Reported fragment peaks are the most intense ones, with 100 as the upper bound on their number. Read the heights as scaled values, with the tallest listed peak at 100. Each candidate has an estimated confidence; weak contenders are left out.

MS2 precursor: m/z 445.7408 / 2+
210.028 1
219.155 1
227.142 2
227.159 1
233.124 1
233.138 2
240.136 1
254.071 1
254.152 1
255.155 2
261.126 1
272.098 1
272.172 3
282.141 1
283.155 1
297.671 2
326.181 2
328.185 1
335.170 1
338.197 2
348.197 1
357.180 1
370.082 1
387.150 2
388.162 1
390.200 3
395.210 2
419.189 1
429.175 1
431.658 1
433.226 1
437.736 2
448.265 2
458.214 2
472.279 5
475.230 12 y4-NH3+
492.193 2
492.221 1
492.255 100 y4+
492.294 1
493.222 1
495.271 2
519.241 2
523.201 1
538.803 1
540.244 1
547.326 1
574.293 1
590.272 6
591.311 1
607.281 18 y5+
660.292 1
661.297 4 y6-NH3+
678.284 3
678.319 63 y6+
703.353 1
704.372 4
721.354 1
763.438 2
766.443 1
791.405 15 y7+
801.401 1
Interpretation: VLADPYGR
Estimated confidence: 0.98
Next best: none
Modified residues: none; Backbone bonds with an ion: 4 of 7; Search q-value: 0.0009; Neutral mass: 889.467 Da; Order not shown by the fragments: P5-R8

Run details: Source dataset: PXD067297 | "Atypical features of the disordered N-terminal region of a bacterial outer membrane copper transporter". The sample is from Caulobacter vibrioides NA1000. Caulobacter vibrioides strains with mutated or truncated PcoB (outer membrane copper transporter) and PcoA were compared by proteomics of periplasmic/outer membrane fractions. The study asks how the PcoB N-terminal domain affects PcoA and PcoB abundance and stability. The sample: strain: NA1000; medium: PYE. The protein sample was treated with trypsin for digestion. Mass spectrometer used: timsTOF Pro.